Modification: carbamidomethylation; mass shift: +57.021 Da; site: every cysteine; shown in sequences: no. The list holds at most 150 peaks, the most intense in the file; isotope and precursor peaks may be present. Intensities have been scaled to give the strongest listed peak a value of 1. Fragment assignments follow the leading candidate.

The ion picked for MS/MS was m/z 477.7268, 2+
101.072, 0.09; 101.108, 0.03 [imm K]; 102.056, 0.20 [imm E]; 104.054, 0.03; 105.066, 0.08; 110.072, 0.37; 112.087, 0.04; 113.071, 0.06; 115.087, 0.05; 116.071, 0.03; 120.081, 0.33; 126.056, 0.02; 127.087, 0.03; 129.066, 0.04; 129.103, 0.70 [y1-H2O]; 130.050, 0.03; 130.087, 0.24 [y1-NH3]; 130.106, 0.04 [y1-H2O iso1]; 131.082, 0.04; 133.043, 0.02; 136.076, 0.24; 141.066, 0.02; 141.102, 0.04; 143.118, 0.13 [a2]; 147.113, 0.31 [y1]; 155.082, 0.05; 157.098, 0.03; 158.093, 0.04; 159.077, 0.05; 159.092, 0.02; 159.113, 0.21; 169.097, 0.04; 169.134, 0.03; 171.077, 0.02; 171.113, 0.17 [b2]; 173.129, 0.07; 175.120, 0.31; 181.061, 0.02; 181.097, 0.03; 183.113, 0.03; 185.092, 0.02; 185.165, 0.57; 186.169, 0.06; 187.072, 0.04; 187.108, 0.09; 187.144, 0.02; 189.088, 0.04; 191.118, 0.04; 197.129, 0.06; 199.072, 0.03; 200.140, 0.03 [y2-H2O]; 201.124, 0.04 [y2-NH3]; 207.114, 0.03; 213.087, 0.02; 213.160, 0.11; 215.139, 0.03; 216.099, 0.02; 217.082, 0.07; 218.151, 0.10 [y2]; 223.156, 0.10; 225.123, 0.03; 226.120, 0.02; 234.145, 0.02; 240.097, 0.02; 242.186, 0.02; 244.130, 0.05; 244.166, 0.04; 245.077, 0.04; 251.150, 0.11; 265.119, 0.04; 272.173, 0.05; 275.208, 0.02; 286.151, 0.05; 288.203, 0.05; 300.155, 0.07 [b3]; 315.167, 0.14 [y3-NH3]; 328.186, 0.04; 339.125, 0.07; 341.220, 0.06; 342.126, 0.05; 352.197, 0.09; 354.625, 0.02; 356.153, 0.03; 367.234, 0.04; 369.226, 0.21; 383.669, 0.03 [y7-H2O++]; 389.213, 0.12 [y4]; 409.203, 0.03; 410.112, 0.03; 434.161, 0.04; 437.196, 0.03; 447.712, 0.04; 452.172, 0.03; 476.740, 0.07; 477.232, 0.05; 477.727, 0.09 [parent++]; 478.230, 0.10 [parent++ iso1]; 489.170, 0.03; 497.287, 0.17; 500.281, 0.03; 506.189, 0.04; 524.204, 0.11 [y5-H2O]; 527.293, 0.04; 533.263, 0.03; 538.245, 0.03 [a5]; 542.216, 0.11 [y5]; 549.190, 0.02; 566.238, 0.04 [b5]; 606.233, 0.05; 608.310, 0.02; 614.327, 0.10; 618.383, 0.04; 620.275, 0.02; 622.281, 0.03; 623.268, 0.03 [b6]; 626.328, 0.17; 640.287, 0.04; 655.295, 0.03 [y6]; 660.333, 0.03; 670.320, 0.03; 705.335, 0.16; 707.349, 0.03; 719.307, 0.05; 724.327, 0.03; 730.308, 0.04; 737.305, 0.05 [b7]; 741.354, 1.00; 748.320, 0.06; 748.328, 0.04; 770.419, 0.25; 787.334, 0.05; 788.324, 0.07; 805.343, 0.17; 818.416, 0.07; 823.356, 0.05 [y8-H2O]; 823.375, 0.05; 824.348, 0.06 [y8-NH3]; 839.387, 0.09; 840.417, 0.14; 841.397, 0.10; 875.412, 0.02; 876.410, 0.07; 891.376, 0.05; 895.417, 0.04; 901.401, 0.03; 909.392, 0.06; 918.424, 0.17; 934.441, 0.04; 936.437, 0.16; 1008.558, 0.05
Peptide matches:
1. LGELEGNAK plus an aluminium ion in place of three protons (+23.958 Da), site not determined | highly likely
Protein match: Variant surface glycoprotein MITAT 1.2 (P26332)
Measured neutral mass: 953.439 Da

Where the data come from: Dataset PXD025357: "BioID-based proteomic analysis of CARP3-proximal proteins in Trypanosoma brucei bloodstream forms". The sample was sourced from Trypanosoma brucei. The proteins had been digested by trypsin. Acquisition instrument: Q Exactive. Peaks come from MaxQuant's processed lists, in which most multiply charged fragments are given as 1+.